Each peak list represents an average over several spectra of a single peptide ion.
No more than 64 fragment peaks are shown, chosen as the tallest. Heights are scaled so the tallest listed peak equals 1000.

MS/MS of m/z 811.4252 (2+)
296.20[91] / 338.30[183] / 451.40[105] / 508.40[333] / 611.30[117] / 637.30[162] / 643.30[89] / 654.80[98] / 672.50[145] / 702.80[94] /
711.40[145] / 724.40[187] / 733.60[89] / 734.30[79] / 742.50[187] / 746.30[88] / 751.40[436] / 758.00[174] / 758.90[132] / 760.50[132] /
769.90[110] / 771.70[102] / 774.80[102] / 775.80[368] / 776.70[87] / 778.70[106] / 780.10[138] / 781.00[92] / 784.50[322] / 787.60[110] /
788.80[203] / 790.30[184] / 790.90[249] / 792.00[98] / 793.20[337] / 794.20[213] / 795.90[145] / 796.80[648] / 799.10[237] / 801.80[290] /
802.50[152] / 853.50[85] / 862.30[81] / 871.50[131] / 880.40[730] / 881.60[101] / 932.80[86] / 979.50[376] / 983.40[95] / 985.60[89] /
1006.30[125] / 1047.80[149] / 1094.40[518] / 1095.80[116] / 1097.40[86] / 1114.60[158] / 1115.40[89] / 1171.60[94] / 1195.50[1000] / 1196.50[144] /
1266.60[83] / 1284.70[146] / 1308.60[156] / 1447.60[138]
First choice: LSLITDVENEGLYR (near certain, 99%)
Modified residues: none | Monoisotopic mass: 1620.8359 Da | Bond coverage: 12 of 13 | From protein: U1 snRNP-associated protein usp107 (usp107, Q8WZK0) | Organism: Schizosaccharomyces pombe | Residues the ladder does not order: L1-S2
Fragment matches: 338.30: y2+, 451.40: y3+, 508.40: y4+, 637.30: y5+, 751.40: y6+, 880.40: y7+, 979.50: y8+, 1094.40: y9+, 1195.50: y10+, 1308.60: y11+, 654.80: y11++, 711.40: y12++, 643.30: b6+, 742.50: b7+, 871.50: b8+, 985.60: b9+, 1114.60: b10+, 1171.60: b11+, 1284.70: b12+, 1447.60: b13+, 734.30: y6-NH3+, 296.20: b3-H2O+, 724.40: b7-H2O+, 853.50: b8-H2O+, 1266.60: b12-H2O+, 802.50: parent-H2O++, 881.60: y7+ 13C, 1115.40: b10+ 13C, 1196.50: y10+ 13C

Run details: Species sampled: Schizosaccharomyces pombe. For these spectra the fragmentation method was CID. Fragment m/z values are accurate only to about 0.5.